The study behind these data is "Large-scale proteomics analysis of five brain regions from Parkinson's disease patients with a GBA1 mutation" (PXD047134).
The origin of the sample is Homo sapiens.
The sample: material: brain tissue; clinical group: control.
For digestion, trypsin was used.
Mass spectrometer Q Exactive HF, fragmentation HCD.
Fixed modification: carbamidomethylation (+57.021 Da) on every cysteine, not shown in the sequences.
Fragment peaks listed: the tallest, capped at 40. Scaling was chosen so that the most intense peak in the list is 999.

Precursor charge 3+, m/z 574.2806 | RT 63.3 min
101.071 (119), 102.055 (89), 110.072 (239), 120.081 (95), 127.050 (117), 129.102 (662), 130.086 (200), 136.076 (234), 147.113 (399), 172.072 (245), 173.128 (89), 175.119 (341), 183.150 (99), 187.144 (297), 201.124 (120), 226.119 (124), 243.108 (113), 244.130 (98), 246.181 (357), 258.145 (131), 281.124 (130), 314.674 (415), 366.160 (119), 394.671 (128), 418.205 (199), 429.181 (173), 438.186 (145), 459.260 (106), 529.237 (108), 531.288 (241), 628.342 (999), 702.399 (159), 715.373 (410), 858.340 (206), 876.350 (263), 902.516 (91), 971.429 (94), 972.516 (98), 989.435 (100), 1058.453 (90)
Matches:
  QPSPSHDGSLSPLQDR (90%)
Theoretical neutral mass: 1719.8176 Da | Explained intensity: 51% | Backbone bonds with an ion: 7 of 15 | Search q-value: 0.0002 | Protein: Protein phosphatase 1 regulatory subunit 14A (PPP1R14A, Q96A00) | Location: 126-141 | Measured neutral mass: 1719.820 Da | Residues the ladder does not order: Q1-P2, S3-D7, G8-L10, Q14-D15
Ion assignments: 101.071 (a1), 110.072 (immonium H), 173.128 (SL-CO internal), 175.119 (y1), 201.124 (SL internal), 226.119 (b2), 258.145 (GSL internal), 314.674 (y5 2+), 366.160 (b7-H2O 2+), 394.671 (b8-H2O 2+), 418.205 (y3), 438.186 (b9-H2O 2+), 531.288 (y4), 628.342 (y5), 715.373 (y6), 876.350 (b9-NH3), 972.516 (y9), 989.435 (b10-NH3)